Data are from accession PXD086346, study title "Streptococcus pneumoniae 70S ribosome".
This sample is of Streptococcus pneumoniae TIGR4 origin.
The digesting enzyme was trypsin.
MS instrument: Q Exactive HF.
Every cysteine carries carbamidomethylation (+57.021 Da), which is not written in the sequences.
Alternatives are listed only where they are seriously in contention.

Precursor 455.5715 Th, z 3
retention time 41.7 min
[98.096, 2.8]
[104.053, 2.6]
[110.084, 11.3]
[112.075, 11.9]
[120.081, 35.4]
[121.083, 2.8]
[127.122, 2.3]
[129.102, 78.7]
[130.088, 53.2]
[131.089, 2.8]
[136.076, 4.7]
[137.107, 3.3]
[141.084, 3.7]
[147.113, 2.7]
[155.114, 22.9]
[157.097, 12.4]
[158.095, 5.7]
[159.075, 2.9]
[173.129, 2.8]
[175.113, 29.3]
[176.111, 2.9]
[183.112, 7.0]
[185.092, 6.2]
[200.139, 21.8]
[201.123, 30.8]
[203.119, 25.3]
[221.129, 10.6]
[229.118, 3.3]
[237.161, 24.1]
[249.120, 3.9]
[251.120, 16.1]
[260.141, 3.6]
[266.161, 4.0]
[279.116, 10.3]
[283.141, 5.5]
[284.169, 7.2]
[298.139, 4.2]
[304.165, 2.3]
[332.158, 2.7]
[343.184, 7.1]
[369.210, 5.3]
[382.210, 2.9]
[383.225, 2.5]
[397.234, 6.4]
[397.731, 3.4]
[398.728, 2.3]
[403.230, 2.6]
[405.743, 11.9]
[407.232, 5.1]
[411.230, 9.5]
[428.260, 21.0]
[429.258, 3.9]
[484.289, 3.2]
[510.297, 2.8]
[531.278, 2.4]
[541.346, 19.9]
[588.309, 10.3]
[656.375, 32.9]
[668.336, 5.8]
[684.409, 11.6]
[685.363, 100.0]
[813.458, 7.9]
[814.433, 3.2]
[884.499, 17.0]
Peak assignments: [(304.17, "y2"), (403.23, "y3"), (588.31, "y5"), (685.36, "y6"), (343.18, "y6²⁺"), (813.46, "y7"), (407.23, "y7²⁺"), (884.50, "y8"), (531.28, "b10²⁺"), (158.10, "y1-NH3"), (668.34, "y6-NH3"), (185.09, "b2-H2O"), (332.16, "b3-H2O"), (283.14, "int. PGQ"), (382.21, "int. PGQV"), (104.05, "imm(M)"), (120.08, "imm(F)"), (121.08, "imm(F) iso1")]
Call: TTFMAKPGQVER
ID confidence: near certain, 99%
Alternative assignments: none close
Elemental formula: C59H97N17O18S
Theoretical neutral mass: 1363.6918 Da
Share of listed intensity explained: 28%
Bonds covered: 6 of 11
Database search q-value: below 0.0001
Taxon: Streptococcus pneumoniae
Precursor neutral mass: 1363.693 Da
Residues the ladder does not order: T1-M4, G8-Q9, E11-R12